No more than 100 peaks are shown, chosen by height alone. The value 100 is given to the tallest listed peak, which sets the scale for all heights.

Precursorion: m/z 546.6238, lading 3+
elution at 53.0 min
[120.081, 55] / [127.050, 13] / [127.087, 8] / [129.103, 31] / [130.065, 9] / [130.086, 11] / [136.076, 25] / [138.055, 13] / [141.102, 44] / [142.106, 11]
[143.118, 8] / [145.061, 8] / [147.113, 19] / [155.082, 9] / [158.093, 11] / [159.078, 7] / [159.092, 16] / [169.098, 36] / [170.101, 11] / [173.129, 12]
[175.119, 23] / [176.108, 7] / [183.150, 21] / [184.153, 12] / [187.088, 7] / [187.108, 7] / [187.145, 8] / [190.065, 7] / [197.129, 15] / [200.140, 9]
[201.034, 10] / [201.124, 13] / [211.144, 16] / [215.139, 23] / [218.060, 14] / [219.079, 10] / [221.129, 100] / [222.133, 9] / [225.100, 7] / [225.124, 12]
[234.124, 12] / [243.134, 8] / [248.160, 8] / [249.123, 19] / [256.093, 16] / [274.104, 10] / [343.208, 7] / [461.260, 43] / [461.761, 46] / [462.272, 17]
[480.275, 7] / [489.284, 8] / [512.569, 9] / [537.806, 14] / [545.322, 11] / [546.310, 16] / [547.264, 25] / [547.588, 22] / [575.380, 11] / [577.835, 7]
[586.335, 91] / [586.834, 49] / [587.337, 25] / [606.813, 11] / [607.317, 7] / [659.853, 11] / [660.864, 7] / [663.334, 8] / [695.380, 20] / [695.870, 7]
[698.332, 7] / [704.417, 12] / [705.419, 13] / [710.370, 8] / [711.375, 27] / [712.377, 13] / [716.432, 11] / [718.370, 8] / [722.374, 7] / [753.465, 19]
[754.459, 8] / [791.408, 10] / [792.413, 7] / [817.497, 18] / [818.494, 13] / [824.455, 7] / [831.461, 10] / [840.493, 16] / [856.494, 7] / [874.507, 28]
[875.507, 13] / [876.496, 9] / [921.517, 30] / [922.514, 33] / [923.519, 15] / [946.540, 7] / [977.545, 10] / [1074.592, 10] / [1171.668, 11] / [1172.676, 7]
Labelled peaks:
175.119 y(1)
343.208 y(3)
753.465 y(7)
840.493 y(8)
977.545 y(9)
489.284 y(9)++
1074.592 y(10)
537.806 y(10)++
1171.668 y(11)
586.335 y(11)++
659.853 y(12)++
695.380 y(13)++
249.123 b(2)
158.093 y(1)-NH3
480.275 y(9)-H2O++
221.129 a(2)
120.081 imm. F
222.133 a(2) isotope
586.834 y(11)++ isotope
587.337 y(11)++ 2nd isotope
1172.676 y(11) isotope
Ranked matches:
1. TFAM[Oxidation]PPHSPSLIAPR (prob. 99%)
Chemical formula: C74H116N20O20S
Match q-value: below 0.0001
Source protein: Intercellular adhesion molecule 5 (Icam5, Q60625)
Residues: 223-237
Protein's organism: Mus musculus
Neutral mass: 1636.850 Da

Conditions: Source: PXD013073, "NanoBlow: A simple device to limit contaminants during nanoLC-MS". The analysed material came from Mus musculus. Conditions of this sample: material: brain tryptic digest; dose: 100 ng peptide injected. Proteins were cut into peptides with trypsin. Tandem mass spectra were obtained on Q Exactive by means of HCD fragmentation.